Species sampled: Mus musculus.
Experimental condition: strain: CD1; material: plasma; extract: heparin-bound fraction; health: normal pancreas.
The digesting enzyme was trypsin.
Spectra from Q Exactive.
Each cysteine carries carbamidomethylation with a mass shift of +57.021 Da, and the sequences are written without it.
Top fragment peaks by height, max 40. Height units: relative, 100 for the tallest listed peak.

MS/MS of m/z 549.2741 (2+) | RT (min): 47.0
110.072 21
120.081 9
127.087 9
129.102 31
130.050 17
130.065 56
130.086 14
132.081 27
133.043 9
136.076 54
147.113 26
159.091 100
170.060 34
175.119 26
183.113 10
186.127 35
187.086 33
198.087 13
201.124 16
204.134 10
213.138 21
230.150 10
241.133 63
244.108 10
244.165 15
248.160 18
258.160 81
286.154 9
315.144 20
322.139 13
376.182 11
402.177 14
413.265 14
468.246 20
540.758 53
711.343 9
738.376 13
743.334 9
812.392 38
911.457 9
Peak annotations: {"y1-H2O": 129.102, "y1-NH3": 130.086, "imm(Y)": 136.076, "y1": 147.113, "imm(W)": 159.091, "internal-VT-H2O": 183.113, "internal-VT": 201.124, "y2-H2O": 230.150, "internal-GW": 244.108, "y2": 248.160, "a2": 258.160, "b2": 286.154, "internal-GYT": 322.139, "internal-TGWG": 402.177, "y4": 468.246, "p-NH3 2+": 540.758, "y6": 711.343, "y7": 812.392, "y8": 911.457}
Rank 1: WVTGWGYTK [0.99]
Chemical formula: C54H72N12O13 | Bond coverage: 6 of 8 | From protein: Plasma kallikrein (Klkb1, P26262) | Taxon: Mus musculus | Observed mass: 1096.534 Da | Termini: one end was not made by the enzyme